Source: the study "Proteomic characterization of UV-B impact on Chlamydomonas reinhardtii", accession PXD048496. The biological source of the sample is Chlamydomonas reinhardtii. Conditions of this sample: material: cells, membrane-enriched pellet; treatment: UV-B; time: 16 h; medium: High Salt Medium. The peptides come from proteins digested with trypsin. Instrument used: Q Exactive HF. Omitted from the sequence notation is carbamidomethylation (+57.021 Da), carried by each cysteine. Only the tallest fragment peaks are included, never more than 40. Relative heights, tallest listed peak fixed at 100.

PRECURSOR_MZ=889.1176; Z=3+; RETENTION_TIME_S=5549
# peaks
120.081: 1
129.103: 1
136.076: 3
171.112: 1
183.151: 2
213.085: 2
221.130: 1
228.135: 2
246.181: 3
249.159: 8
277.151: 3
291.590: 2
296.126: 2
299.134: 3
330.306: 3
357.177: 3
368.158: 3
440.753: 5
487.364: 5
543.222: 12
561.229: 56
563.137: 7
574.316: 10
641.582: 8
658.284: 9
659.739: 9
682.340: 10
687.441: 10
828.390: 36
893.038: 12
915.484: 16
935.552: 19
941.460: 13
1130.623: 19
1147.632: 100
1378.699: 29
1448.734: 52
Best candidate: LYPGGSFDPLGLADDPDTFAELKVK
Match confidence: 90%
Modified residues: none | Monoisotopic mass: 2664.3323 Da | Mass error: -0.5 ppm | Matched intensity: 62% | From protein: Chlorophyll a-b binding protein, chloroplastic (LhcII-4, Q93VE0) | Position in protein: 180-204 | Measured neutral mass: 2664.331 Da | Order taken from the database: L1-Y2, P3-L12, A13-D15, P16-D17, T18-F19, A20-E21, L22-K23, V24-K25
Identified fragments: 120.08 imm(F) | 129.10 y1-18 | 136.08 imm(Y) | 171.11 int LG | 213.09 int DP | 246.18 y2 | 249.16 a2 | 277.15 b2 | 299.13 int PGGS | 357.18 int GLAD | 487.36 y4 | 561.23 int PGGSFD | 574.32 y10^2+ | 687.44 y6 | 935.55 y8 | 1130.62 y10-17 | 1147.63 y10 | 1448.73 y13